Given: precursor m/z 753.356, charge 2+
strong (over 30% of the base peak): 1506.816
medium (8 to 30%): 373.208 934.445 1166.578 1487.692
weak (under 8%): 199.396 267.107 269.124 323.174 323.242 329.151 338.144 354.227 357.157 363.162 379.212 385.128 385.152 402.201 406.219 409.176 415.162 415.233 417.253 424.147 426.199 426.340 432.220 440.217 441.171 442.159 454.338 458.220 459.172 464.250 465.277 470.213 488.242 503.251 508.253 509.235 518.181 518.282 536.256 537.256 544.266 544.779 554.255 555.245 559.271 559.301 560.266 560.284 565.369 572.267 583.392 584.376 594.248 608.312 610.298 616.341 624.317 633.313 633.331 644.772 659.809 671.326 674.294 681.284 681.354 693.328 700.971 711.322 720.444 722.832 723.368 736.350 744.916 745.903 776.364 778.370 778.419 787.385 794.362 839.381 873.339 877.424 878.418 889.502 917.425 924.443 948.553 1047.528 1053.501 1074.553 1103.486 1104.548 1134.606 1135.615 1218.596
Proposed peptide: EGTNGIGTC(cam)LAEQR [very strong, 99%]
Chemical formula: C59H100N20O24S
Matched intensity: 20%
From protein: AcoR-family transcriptional regulator (CCNA_03694, A0A0H3CC89)
Location: 121-134
Neutral mass: 1504.697 Da
Residues whose order the peaks leave open: E1-T3, E12-R14
Labelled peaks:
mz,ion
934.445,y8
432.220,y3
441.171,b5-H2O
572.267,b6
616.341,y5
503.251,y4
554.255,b6-H2O
776.364,y6
442.159,b5-NH3
555.245,b6-NH3
544.266,y10-NH3 2+
1218.596,y11
1104.548,y10
917.425,y8-NH3
873.339,b9-NH3
877.424,y7
1047.528,y9
Looks chimeric with: KIVIEHLDADPEK, 2+, precursor 753.91. Ions: y3 373.208, b4 454.338, y5 559.271, b6 720.444, y7 787.385, y8 924.443, b8 948.553, y10 1166.578

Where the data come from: Origin (species): Caulobacter vibrioides NA1000. Sample details: strain: NA1000; material: whole cells. The protease here was trypsin. Which instrument? timsTOF Pro.